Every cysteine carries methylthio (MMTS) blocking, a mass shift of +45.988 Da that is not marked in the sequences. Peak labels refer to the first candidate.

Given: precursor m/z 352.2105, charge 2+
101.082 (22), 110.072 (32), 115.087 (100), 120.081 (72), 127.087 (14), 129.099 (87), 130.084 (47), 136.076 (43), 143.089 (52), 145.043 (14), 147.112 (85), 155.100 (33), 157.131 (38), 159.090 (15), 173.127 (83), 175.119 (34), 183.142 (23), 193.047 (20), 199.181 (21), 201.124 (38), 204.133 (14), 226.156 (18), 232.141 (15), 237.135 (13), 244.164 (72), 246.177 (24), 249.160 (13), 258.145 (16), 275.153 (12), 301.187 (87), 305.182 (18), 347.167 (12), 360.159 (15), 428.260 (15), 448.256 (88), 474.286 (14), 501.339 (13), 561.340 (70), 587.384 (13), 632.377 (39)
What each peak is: 115.087 = a2; 120.081 = F immonium; 147.112 = y1; 226.156 = y2-H2O; 244.164 = y2; 301.187 = y3; 448.256 = y4; 561.340 = y5; 632.377 = y6
Best match: AALFGPK
Confidence in the match: 99%
Mods: none
Chemical formula: C34H54N8O8
Calculated monoisotopic mass: 702.4065 Da
Mass error: -0.0 ppm
Intensity explained: 43%
Taxon: Gallus gallus
Measured neutral mass: 702.406 Da
Cleavage: one end was not made by the enzyme

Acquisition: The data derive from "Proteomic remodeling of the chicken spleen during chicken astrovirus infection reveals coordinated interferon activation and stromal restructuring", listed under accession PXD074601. The origin of the sample is Gallus gallus. The sample: strain: specific-pathogen-free White Leghorn; material: spleen; time: 4 days post-infection. Enzyme: trypsin. The data come from Q Exactive.